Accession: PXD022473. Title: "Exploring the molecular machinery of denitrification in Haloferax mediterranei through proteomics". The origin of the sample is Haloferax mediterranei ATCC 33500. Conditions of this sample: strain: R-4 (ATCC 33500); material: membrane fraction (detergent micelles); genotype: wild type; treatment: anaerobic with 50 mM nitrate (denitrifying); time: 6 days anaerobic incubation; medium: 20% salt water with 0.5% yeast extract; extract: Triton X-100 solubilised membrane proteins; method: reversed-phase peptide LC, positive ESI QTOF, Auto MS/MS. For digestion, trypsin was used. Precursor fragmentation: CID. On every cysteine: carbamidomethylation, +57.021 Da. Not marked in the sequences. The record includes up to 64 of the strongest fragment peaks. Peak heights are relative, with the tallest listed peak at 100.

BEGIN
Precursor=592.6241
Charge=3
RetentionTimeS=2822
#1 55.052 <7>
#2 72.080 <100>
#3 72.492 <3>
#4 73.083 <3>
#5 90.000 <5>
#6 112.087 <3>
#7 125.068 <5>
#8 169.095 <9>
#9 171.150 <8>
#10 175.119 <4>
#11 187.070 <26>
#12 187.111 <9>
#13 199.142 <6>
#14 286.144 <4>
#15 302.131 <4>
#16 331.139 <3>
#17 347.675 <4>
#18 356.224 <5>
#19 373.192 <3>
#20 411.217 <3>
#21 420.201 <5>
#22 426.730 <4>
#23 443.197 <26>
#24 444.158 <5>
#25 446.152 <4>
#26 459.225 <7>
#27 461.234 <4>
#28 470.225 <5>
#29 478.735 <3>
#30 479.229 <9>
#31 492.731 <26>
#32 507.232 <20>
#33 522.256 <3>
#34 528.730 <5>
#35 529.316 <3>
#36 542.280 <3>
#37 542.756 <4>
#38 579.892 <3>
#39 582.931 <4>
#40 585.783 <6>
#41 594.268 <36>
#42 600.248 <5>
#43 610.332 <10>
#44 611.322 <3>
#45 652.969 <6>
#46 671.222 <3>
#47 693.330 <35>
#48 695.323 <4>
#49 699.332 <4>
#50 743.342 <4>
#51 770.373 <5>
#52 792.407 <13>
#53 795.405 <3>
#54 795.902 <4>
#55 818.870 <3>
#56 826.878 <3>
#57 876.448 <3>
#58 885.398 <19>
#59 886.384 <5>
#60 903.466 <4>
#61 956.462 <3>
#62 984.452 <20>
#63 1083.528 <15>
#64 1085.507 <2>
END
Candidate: DAVRPACDVVVSSMNR
Confidence: 99%
Modified residues: only the fixed ones | Cleavages seen: 11 of 15 | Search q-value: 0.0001 | Protein match: phosphoserine phosphatase (serB, I3R8R1) | Organism: Haloferax mediterranei | Precursor neutral mass: 1774.850 Da
Labelled peaks: 175.119 y1; 420.201 y3; 507.232 y4; 594.268 y5; 693.330 y6; 792.407 y7; 795.405 y14 2+; 187.070 b2; 286.144 b3; 610.332 b6; 770.373 b7; 885.398 b8; 443.197 b8 2+; 984.452 b9; 492.731 b9 2+; 1083.528 b10; 956.462 a9; 444.158 int(PACD); 72.080 immonium V; 112.087 immonium R-NH3; 73.083 immonium V iso1; 795.902 y14 2+ iso1